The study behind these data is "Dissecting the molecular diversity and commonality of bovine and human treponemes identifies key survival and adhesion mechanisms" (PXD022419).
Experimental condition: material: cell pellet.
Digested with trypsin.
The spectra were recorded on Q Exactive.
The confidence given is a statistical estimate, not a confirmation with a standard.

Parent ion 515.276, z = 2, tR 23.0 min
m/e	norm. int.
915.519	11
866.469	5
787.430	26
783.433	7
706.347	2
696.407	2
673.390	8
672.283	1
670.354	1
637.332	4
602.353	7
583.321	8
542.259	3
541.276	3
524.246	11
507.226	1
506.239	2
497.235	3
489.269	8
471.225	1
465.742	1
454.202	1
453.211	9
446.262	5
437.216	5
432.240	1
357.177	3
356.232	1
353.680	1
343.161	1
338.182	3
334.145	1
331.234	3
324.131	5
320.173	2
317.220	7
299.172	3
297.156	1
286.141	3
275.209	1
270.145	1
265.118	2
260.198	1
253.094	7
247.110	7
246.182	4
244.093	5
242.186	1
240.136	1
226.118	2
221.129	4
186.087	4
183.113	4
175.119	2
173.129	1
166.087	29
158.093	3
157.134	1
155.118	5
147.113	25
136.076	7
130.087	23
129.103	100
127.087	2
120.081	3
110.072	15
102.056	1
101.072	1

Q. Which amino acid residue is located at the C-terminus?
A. Lysine (K)

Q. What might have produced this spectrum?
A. VM(+15.99)SLHDAIK
Confidence: 99%
Other candidates: none

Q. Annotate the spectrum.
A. 110.072 [immonium H]; 129.103 [y1-18]; 130.087 [y1-17]; 147.113 [y1]; 183.113 [b2-64]; 247.110 [b2]; 260.198 [y2]; 270.145 [b3-64]; 320.173 [internal SLH-18]; 324.131 [internal HDA]; 331.234 [y3]; 334.145 [b3]; 338.182 [internal SLH]; 437.216 [internal LHDA]; 446.262 [y4]; 453.211 [internal SLHD]; 465.742 [y8^2+]; 583.321 [y5]; 696.407 [y6]; 783.433 [y7]; 866.469 [y8-64]
Looks chimeric with: IKNALGDAVK/2 at m/z 514.81, with 242.186 [b2]; 246.182 [y2]; 317.220 [y3]; 356.232 [b3]; 489.269 [y5]; 602.353 [y6]; 673.390 [y7]; 787.430 [y8]